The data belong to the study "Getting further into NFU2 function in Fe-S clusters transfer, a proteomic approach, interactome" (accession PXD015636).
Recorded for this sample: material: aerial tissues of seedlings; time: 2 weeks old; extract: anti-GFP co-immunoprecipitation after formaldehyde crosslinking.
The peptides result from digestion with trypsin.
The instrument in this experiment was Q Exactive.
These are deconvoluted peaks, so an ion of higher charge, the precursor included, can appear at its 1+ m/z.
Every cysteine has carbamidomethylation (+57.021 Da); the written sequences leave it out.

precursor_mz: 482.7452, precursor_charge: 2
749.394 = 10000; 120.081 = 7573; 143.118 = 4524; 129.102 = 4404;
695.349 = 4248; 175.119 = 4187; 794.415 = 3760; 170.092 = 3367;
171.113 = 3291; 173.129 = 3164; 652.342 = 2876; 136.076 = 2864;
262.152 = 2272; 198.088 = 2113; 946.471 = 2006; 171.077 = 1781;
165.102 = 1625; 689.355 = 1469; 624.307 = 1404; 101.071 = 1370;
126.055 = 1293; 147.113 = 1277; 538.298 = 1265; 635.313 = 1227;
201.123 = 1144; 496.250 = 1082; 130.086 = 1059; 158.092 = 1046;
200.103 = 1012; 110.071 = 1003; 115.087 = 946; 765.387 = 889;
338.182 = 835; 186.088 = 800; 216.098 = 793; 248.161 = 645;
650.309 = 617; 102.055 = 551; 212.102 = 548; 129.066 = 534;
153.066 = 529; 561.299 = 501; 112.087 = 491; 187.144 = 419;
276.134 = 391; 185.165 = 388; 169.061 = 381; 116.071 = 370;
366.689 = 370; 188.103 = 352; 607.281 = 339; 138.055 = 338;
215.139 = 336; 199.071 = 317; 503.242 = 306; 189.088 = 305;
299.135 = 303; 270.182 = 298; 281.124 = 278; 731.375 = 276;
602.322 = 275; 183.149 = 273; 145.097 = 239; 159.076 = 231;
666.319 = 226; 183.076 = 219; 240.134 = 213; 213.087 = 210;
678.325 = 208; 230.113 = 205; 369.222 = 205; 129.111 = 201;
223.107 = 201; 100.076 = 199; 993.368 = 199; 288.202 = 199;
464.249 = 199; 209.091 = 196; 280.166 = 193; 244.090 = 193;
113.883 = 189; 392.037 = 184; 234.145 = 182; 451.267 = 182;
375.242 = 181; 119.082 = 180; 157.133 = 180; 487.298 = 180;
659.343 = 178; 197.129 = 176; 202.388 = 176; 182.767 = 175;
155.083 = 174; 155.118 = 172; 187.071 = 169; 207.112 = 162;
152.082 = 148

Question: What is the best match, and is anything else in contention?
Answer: QSPNSLYR (99%)

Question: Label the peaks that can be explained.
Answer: 749.394 [y6], 175.119 [y1], 652.342 [y5], 136.076 [Y immonium], 198.088 [b2-H2O], 101.071 [a1], 538.298 [y4], 635.313 [y5-NH3], 158.092 [y1-NH3], 338.182 [y2], 216.098 [b2], 112.087 [R-NH3 immonium], 366.689 [y6-NH3++], 188.103 [a2], 199.071 [b2-NH3], 299.135 [internal SPN], 281.124 [internal SPN-H2O], 451.267 [y3]

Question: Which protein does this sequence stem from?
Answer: Argininosuccinate synthase, chloroplastic (At4g24830, Q9SZX3), residues 449 to 456 (not unique: other genes encoding it, 1).

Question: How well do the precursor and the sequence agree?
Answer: The calculated m/z equals 482.7460; accordingly, the error equals -1.6 ppm.

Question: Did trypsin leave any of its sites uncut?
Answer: Count: 0.

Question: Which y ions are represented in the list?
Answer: y1, y2, y3, y4, y5 and y6.